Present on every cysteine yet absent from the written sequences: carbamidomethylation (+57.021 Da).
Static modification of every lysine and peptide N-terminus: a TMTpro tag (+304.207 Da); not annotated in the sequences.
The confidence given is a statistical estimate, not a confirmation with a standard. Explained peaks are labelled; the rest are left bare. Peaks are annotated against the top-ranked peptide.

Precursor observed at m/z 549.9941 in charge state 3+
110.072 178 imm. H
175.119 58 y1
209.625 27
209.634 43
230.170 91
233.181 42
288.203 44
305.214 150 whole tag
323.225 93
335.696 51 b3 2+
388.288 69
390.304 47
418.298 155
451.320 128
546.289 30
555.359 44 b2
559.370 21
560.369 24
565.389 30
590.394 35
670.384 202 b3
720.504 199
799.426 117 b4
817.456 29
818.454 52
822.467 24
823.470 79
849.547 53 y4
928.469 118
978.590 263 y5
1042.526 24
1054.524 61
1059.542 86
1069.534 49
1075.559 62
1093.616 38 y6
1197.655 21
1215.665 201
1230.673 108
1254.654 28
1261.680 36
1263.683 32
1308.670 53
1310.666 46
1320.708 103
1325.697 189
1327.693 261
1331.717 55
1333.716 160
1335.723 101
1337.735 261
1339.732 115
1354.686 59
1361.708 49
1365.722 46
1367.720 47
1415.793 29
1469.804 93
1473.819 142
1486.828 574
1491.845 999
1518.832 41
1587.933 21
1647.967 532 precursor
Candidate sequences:
1) HIDQ(+0.98)LKER, probability 35%
2) IHDQ(+0.98)LKER, probability 10%

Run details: Biological source: Python bivittatus. The protease used was trypsin. The peptides were measured on Q Exactive HF-X. Multiply charged fragments may be listed at their singly charged m/z, since the data were charge-deconvoluted.